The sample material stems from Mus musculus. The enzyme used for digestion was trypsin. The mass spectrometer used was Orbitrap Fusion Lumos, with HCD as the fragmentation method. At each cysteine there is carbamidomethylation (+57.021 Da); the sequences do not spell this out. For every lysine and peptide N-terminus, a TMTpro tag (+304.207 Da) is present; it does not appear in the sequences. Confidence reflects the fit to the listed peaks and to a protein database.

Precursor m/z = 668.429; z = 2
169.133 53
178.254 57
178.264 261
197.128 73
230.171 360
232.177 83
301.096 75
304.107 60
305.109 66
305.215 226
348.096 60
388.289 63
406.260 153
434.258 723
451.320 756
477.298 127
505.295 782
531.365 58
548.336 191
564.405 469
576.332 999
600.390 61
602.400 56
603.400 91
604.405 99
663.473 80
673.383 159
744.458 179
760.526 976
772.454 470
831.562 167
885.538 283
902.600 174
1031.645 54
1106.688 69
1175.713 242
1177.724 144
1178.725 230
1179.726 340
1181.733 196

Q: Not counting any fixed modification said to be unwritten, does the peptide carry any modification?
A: No.

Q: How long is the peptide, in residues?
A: A total of 7 residues.

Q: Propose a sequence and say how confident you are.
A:
#1 EAAPVIK - 0.99

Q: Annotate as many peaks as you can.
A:
m/z 169.13: int. PV-CO
m/z 197.13: int. PV
m/z 305.22: cleaved tag
m/z 406.26: a1
m/z 434.26: b1
m/z 451.32: y1
m/z 477.30: a2
m/z 505.30: b2
m/z 548.34: a3
m/z 564.41: y2
m/z 576.33: b3
m/z 663.47: y3
m/z 673.38: b4
m/z 744.46: a5
m/z 760.53: y4
m/z 772.45: b5
m/z 831.56: y5
m/z 885.54: b6
m/z 902.60: y6